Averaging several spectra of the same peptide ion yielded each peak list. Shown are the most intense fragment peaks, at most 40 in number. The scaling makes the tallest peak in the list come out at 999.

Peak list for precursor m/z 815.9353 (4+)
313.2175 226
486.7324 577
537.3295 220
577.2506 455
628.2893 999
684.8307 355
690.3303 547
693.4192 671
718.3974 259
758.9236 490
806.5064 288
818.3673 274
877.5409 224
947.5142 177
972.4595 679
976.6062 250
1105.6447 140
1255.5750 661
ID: LGGIPVGVIAVETQTVMQVIPADPGQLDSAER (90%)
Mods: none; Bonds covered: 11 of 31; Residues the ladder does not order: L1-V6, G7-V8, T13-V19, P21-D23, P24-Q26, D28-R32
Interpreted peaks: y5 at 577.25 | y6 at 690.33 | y9 at 972.46 | y9++ at 486.73 | y12 at 1255.58 | y12++ at 628.29 | y13++ at 684.83 | b6 at 537.33 | b8 at 693.42 | b9 at 806.51 | b10 at 877.54 | b11 at 976.61 | b12 at 1105.64

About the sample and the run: Sampled organism(s): Zea mays. Spectra were acquired by CID fragmentation.